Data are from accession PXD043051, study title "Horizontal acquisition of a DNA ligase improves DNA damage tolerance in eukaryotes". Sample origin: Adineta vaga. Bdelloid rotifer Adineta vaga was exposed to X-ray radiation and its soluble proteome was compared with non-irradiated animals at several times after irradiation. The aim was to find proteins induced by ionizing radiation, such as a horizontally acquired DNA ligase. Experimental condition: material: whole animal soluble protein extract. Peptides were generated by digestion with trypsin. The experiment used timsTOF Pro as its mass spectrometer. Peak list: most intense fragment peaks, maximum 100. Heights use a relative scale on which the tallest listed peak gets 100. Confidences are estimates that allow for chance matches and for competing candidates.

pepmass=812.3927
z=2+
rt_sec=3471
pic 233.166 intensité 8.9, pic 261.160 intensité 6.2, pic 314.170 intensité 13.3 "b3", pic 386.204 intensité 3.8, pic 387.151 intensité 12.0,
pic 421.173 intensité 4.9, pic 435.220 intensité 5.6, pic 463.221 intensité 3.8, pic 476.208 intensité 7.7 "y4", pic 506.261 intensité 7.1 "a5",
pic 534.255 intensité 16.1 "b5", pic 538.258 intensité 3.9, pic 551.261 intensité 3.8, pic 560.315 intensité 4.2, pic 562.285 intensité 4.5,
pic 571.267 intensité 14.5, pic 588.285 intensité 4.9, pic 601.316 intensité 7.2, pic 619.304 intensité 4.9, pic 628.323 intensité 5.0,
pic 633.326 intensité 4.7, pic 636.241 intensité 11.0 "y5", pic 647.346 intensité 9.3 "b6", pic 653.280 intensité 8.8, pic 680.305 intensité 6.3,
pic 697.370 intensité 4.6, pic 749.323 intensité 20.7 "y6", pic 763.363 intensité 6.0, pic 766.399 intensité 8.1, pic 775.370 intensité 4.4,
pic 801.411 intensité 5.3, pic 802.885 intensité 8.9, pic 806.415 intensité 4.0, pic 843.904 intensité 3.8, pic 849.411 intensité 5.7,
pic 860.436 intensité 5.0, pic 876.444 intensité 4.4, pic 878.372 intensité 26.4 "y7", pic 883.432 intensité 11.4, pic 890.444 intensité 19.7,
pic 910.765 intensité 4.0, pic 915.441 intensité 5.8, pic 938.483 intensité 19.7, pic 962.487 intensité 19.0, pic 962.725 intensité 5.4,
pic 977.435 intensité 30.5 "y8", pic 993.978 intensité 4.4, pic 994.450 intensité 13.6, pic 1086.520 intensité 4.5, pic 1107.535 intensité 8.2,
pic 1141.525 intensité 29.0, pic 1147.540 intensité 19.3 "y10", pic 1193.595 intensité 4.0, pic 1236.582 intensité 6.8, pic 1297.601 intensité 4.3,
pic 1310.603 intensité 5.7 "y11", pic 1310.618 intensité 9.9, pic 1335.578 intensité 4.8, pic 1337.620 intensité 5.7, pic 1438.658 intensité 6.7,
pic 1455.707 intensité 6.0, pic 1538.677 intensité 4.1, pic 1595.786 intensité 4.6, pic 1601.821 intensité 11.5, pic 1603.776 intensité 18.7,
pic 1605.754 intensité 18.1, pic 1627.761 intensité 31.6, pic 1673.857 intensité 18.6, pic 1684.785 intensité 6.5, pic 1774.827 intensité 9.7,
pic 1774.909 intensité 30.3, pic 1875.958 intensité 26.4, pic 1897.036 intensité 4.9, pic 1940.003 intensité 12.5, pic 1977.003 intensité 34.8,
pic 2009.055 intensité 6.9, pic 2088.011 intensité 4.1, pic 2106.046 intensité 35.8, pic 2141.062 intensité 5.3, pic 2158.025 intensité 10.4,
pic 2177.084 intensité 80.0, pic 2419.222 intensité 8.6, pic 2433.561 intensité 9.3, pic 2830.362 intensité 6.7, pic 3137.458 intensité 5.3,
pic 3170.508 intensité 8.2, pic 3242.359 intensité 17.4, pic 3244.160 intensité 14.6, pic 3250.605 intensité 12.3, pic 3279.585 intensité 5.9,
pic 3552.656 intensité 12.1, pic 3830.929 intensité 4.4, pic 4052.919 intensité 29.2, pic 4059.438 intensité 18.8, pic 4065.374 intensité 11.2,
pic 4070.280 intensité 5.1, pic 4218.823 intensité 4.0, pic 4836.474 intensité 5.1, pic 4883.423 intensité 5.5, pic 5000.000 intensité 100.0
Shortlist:
1. IAEYGIVELC[Carbamidomethyl]GEDR (prob. 0.90)
Modifications: carbamidomethylation on C10
Calculated mass: 1622.7610 Da
Matched intensity: 14%
Bond coverage: 8 of 13
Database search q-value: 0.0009
Stretches of unproven order: I1-E3, G11-R14
Probable co-eluting peptide: GNITELNNIDDFEK/2 at m/z 811.39, with b4 386.204, y5 653.280, y8 994.450, y9 1107.535, y11 1337.620